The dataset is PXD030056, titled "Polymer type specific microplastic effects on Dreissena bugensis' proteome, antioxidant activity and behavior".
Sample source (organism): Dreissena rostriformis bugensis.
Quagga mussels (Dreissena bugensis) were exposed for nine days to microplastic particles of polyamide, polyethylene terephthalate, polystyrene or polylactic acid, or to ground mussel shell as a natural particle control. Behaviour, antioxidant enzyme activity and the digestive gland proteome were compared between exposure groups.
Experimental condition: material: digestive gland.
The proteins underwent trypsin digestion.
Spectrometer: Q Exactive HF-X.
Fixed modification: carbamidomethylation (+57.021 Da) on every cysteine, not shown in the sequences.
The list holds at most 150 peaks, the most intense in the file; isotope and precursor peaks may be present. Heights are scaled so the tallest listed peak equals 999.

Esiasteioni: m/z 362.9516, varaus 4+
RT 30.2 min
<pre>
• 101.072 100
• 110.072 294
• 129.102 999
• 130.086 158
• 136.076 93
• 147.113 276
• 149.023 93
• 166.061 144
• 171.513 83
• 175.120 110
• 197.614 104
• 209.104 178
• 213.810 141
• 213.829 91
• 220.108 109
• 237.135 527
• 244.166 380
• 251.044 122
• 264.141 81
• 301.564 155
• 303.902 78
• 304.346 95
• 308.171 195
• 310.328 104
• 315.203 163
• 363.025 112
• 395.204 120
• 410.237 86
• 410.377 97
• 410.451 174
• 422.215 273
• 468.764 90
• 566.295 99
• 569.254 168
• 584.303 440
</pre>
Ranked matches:
- VHASTQLKGPDAPK (firm, 99%)
Modifications: none
Molecular formula: C63H105N19O20
Theoretical neutral mass: 1447.7783 Da
Share of listed intensity explained: 62%
Bonds covered: 7 of 13
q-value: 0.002
Protein match: 6-phosphogluconate dehydrogenase, decarboxylating (DPMN_119591, A0A9D4GMA0)
Observed mass: 1447.777 Da
Peak annotations: Imm-Q (101.072) | Imm-H (110.072) | y1-H2O (129.102) | y1-NH3 (130.086) | y1 (147.113) | int(HA) (209.104) | b2 (237.135) | y2 (244.166) | b3 (308.171) | y3 (315.203) | b4 (395.204) | y9-NH3++ (468.764) | y6-H2O (566.295) | y6 (584.303)